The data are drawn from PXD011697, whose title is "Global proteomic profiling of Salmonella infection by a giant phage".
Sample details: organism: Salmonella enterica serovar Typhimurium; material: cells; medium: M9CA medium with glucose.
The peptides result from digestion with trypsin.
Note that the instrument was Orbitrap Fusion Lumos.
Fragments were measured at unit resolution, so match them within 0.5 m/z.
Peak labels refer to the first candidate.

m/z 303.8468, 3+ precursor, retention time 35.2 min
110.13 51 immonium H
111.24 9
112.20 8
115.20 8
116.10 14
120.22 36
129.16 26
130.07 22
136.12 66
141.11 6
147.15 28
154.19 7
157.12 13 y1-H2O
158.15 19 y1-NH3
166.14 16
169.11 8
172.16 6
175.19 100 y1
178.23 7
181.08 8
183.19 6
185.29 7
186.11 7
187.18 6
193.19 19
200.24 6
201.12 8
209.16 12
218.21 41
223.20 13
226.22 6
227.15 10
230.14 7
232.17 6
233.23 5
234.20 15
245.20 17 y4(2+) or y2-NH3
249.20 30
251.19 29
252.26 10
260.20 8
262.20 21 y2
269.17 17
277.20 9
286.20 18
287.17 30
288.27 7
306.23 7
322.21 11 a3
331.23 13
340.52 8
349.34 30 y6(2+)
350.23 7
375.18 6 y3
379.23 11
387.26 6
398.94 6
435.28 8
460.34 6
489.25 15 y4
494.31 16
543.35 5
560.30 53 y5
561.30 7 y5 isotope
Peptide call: VLHANISR
Confidence in the match: almost certain, 99%
Calculated mass: 908.5192 Da | Precursor error: -0.7 ppm | Share of listed intensity explained: 33% | Bonds covered: 6 of 7 | Precursor neutral mass: 908.519 Da | Residues whose order the peaks leave open: V1-L2